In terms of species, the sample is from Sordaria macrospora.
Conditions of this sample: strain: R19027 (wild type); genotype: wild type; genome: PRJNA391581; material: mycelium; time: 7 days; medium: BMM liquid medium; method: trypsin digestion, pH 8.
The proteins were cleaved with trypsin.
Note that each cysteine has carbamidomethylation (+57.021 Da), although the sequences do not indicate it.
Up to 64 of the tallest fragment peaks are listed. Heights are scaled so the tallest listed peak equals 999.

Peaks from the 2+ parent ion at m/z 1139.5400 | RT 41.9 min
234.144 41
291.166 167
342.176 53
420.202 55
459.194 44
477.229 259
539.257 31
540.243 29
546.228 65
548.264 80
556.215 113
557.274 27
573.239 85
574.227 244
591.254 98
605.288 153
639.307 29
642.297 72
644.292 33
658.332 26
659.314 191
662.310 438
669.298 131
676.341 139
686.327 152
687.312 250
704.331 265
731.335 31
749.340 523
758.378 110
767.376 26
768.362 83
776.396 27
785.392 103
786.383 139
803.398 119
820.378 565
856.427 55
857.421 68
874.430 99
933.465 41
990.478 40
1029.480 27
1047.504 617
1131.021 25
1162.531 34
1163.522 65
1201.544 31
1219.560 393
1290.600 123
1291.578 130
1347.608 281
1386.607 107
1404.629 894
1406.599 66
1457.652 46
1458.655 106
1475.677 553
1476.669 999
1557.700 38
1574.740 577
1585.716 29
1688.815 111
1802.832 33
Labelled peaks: {"234.14": "y_2", "291.17": "y_3", "342.18": "GGNI internal", "420.20": "y_4", "459.19": "b_6-H2O", "477.23": "y_5", "548.26": "y_6", "573.24": "b_7-H2O", "574.23": "b_7-NH3", "591.25": "b_7", "605.29": "y_7", "644.29": "y_8-H2O", "662.31": "y_8", "676.34": "a_8", "686.33": "b_8-H2O", "687.31": "b_8-NH3", "704.33": "b_8", "731.34": "y_9-H2O", "749.34": "y_9", "785.39": "b_9-H2O", "786.38": "b_9-NH3", "803.40": "b_9", "820.38": "y_10", "856.43": "b_10-H2O", "857.42": "b_10-NH3", "874.43": "b_10", "933.47": "y_11", "990.48": "y_12", "1029.48": "y_13-H2O", "1047.50": "y_13", "1131.02": "parent-NH3 2+", "1162.53": "y_14", "1201.54": "y_15-H2O", "1219.56": "y_15", "1290.60": "y_16", "1347.61": "y_17", "1386.61": "y_18-H2O", "1404.63": "y_18", "1457.65": "y_19-H2O", "1458.66": "y_19-NH3", "1475.68": "y_19", "1557.70": "y_20-NH3", "1574.74": "y_20"}
Peptide call: FGGTGGNIVAGGAGDGGIASGGAGEGSK - 99%
Calculated monoisotopic mass: 2277.0622 Da
Error: +1.4 ppm
Intensity explained: 77%
Precursor neutral mass: 2277.065 Da
Stretches of unproven order: F1-N7, S27-K28